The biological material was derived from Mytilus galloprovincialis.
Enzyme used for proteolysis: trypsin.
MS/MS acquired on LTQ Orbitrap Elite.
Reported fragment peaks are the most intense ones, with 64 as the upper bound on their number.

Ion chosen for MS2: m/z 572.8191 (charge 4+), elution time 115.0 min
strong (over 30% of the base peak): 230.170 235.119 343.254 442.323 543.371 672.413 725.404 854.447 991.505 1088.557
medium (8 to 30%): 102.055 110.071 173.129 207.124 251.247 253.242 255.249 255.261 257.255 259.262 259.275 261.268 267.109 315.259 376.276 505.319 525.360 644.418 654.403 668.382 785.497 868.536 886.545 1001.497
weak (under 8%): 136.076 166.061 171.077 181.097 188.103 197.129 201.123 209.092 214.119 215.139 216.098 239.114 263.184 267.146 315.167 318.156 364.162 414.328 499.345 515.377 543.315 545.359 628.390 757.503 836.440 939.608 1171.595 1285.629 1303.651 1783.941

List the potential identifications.
[+229.1629]-LVTELTVNTPHEGYEK[+229.1629]
Est. probability: 99%

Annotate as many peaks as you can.
imm. E 102.055 | imm. H 110.071 | imm. Y 136.076 | VT-CO internal 173.129 | NT-CO internal 188.103 | LT-H2O internal 197.129 | VT internal 201.123 | PH-CO internal 207.124 | VN internal 214.119 | LT internal 215.139 | NT internal 216.098 | cleaved tag 230.170 | PH internal 235.119 | HE-CO internal 239.114 | HE internal 267.109 | TVN internal 315.167 | a1 315.259 | b1 343.254 | PHE internal 364.162 | y1 376.276 | a2 414.328 | b2 442.323 | y2 505.319 | a3 515.377 | b3-H2O 525.360 | b3 543.371 | a4 644.418 | b4-H2O 654.403 | y3 668.382 | b4 672.413 | y4 725.404 | a5 757.503 | b5 785.497 | y5-H2O 836.440 | y5 854.447 | b6-H2O 868.536 | b6 886.545 | y6 991.505 | y7 1088.557 | y8-H2O 1171.595 | y9-H2O 1285.629 | y9 1303.651 | b14 1783.941

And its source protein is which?
Vitellinogen open beta-sheet domain-containing protein (MGAL_10B011716, A0A8B6HL13), residues 1589 to 1604 (shared; other genes: 1).

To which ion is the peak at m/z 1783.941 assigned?
mz=1783.941; ion=b14; description=the first 14 residues (LVTELTVNTPHEGY), charge 1+

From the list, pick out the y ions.
y1, y2, y3, y4, y5, y6, y7 and y9.

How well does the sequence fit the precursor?
The m/z calculates to 572.8189, so the error is +0.3 ppm.